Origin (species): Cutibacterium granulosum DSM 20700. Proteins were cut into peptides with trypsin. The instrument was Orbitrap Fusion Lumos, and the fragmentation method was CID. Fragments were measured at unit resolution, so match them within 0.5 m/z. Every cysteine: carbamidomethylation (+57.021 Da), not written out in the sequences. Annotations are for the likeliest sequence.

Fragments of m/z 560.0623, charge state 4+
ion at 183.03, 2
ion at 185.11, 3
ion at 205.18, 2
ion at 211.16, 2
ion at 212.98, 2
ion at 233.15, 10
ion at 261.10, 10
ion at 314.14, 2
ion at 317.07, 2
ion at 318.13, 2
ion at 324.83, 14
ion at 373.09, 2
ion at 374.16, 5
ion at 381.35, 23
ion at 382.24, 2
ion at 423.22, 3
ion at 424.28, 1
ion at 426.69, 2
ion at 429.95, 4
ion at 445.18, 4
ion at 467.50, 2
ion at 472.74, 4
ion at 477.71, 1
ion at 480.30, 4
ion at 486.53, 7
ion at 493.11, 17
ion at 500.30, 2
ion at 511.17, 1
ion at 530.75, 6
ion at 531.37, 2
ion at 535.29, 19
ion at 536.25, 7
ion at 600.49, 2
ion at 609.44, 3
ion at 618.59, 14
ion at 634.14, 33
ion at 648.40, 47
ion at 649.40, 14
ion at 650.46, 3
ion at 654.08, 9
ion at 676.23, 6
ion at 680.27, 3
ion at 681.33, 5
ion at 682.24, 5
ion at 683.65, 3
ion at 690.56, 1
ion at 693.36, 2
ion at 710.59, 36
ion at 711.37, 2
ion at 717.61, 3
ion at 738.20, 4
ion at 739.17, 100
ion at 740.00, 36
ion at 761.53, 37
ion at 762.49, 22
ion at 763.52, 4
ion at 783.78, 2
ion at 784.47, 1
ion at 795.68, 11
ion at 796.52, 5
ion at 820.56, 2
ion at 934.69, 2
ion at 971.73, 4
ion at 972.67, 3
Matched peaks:
mz,ion
634.14,y12^2+
493.11,y14^3+
795.68,y15^2+
535.29,b5
648.40,b6
324.83,b6^2+
761.53,b7
381.35,b7^2+
429.95,b8^2+
971.73,b9
486.53,b9^2+
233.15,b2-18
739.17,y14^2+ or y7
536.25,b5 isotope
649.40,b6 isotope
762.49,b7 isotope
972.67,b9 isotope
Putative IDs:
1) HLGNILLPIPLMDAHGADALR [0.90]
PTMs: none
Formula: C100H165N29O27S
Error: +2.3 ppm
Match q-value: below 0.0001
Protein's organism: Cutibacterium granulosum
Neutral mass: 2236.220 Da
Order taken from the database: H1-I5, P10-R21